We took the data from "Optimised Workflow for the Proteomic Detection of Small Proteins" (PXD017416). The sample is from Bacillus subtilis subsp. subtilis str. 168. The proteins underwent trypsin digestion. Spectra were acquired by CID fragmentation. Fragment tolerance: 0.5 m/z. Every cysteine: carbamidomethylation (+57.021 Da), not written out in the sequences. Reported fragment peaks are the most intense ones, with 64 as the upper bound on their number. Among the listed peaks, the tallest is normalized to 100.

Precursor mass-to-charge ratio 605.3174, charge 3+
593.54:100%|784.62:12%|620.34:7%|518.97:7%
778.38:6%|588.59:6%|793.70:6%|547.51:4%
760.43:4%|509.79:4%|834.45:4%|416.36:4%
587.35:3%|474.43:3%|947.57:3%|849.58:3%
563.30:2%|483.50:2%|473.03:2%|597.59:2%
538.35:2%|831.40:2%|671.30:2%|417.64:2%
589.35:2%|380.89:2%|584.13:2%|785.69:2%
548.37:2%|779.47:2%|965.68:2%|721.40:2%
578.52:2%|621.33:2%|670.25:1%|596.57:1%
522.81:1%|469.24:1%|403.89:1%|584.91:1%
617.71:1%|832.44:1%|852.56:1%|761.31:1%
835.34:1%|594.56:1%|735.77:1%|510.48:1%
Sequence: EVN[+0.9840]GRVPVIAGTGSNNTK
How sure: 0.90
PTMs: deamidation on N3 | Calculated mass: 1812.9330 Da | Bonds covered: 6 of 17 | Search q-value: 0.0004 | Source protein: 4-hydroxy-tetrahydrodipicolinate synthase (dapA, Q04796) | Protein positions: 67-84 | Taxon: Bacillus subtilis | Measured neutral mass: 1812.930 Da | Residues the ladder does not order: E1-V2, N3-I9, S14-K18
Fragment matches: 483.50 b9++, 518.97 b10++, 547.51 b11++, 563.30 y5, 620.34 y6, 621.33 y6 iso1, 760.43 y8-H2O, 761.31 y8-H2O iso1, 778.38 y8, 779.47 y8 iso1, 793.70 y16++, 831.40 y9-H2O, 832.44 y9-H2O iso1, 849.58 y9, 947.57 b9-H2O